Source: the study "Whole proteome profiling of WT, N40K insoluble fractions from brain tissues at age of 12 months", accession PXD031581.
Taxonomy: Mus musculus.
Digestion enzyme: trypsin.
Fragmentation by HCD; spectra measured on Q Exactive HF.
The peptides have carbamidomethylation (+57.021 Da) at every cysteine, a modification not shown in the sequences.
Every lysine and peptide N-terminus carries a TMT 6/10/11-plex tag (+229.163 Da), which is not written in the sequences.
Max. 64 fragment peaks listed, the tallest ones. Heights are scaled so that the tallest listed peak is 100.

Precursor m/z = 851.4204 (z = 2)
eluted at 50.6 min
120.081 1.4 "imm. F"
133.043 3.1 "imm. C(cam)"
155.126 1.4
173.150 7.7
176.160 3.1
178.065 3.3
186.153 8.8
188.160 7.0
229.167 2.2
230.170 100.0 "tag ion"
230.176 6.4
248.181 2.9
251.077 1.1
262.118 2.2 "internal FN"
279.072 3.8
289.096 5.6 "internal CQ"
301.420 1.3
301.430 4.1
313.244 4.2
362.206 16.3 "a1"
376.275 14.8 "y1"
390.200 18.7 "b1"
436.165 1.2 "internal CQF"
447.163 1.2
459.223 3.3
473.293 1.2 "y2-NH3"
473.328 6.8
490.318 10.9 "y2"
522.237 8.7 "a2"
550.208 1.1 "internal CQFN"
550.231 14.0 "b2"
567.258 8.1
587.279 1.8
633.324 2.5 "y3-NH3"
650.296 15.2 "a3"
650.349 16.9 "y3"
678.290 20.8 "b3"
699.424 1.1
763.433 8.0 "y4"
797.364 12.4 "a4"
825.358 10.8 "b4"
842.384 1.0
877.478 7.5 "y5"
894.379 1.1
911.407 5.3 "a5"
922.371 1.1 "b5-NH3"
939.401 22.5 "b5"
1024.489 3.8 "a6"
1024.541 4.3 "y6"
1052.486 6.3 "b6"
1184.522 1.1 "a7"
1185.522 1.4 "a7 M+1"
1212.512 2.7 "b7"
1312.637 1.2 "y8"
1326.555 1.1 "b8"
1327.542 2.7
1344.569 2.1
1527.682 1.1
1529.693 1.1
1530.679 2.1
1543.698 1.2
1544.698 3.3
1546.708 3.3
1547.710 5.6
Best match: CCQFNLCNK (99%)
Elemental formula: C65[13C]8H118N18[15N]2O20S3
Mass error: +3.5 ppm
Share of listed intensity explained: 77%
Bonds covered: 8 of 8
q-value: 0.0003
Protein: CD59A glycoprotein (Cd59a, O55186)
Neutral mass: 1700.826 Da
Residues the ladder does not order: none